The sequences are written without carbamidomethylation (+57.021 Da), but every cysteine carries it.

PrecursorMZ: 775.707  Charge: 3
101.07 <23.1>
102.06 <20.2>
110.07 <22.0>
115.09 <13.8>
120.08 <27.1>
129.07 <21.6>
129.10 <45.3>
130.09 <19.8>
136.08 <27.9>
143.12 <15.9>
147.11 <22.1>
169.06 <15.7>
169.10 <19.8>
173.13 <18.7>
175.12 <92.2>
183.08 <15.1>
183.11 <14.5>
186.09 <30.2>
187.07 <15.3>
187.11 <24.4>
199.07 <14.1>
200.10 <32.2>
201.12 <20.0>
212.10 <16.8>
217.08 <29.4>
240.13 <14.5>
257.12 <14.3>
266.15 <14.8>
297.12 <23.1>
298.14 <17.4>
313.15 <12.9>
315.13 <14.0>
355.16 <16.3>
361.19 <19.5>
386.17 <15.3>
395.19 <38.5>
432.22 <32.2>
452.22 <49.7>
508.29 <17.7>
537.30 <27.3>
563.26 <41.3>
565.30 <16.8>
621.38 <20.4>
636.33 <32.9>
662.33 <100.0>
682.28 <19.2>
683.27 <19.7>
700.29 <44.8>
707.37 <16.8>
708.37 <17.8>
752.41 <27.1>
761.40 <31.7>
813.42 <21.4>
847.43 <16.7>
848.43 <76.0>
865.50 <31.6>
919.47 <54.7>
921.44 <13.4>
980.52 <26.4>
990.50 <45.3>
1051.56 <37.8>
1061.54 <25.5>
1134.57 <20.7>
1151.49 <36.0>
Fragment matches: 175.12 -> y1+ +R | 361.19 -> y3+ +AD | 432.22 -> y4+ +A | 563.26 -> y5+ +M | 662.33 -> y6+ +V | 761.40 -> y7+ +V | 848.43 -> y8+ +S | 919.47 -> y9+ +A | 990.50 -> y10+ +A | 1061.54 -> y11+ +A | 813.42 -> y17++ | 129.07 -> b2+ +AG | 257.12 -> b3+ +Q | 386.17 -> b4+ +E | 700.29 -> b7+ +EGQ | 1151.49 -> b12+ | 682.28 -> b7-H2O+ | 683.27 -> b7-NH3+ | 101.07 -> a2+ | 169.06 -> int(EG-H2O) | 169.10 -> int(PA) | 186.09 -> int(GQ) | 187.07 -> int(EG) | 187.11 -> int(SV) | 266.15 -> int(PPA) | 297.12 -> int(GQE-H2O) | 298.14 -> int(PAE) | 315.13 -> int(GQE) | 355.16 -> int(PAEG) | 395.19 -> int(PPAE) | 452.22 -> int(PPAEG) | 565.30 -> int(PPAEGL) | 102.06 -> Imm-E
Rank 1: AGQEEGQPPAEGLAAASVVMAADR (almost certain)
Calculated monoisotopic mass: 2324.1067 Da | Explained intensity: 60% | Backbone bonds with an ion: 15 of 23 | Species: Homo sapiens | Order taken from the database: A1-G2, E5-Q7, P8-G12, A22-D23

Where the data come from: The sample material stems from Homo sapiens. Enzymatic digestion was performed using trypsin. Precursor fragmentation: HCD.